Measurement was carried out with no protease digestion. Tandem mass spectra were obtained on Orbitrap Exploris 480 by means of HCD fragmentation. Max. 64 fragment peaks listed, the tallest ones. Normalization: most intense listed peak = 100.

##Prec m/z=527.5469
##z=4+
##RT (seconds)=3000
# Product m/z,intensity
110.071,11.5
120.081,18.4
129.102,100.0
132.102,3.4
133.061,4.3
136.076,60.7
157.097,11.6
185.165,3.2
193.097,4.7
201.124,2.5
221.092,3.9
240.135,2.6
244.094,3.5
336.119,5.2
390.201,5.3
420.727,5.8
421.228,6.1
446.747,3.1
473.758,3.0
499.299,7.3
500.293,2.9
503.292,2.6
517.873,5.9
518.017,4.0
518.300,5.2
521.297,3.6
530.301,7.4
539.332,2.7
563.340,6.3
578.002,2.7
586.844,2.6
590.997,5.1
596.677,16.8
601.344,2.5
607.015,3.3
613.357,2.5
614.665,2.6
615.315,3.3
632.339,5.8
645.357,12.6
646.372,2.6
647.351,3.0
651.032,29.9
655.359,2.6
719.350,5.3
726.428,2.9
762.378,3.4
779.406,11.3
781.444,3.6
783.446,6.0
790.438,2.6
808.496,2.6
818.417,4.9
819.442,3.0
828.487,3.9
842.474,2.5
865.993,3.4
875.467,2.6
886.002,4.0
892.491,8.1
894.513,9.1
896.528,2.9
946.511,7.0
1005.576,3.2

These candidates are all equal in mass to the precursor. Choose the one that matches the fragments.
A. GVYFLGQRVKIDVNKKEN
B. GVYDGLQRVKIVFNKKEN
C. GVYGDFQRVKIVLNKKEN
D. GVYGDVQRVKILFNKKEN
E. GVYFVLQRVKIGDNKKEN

Candidate D. Matching the b and y ions to the spectrum gives 8 for A, 11 for B, 11 for C, 17 for D and 8 for E.

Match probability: 99%
Peak identities:
  120.081 imm(F)
  129.102 a2
  133.061 y1
  136.076 imm(Y)
  157.097 b2
  193.097 internal-YG-CO
  221.092 internal-YG
  244.094 y2-H2O
  336.119 internal-YGD
  390.201 y3
  446.747 y7^2
  503.292 y8^2
  518.300 y4
  539.332 y13^3
  596.677 y15^3
  615.315 y5-NH3
  632.339 y5
  651.032 y16^3
  719.350 b7
  762.378 y6-NH3
  779.406 y6
  808.496 y13^2
  865.993 y14^2
  875.467 y7-NH3
  886.002 y15-NH3^2
  892.491 y7
  894.513 y15^2
  1005.576 y8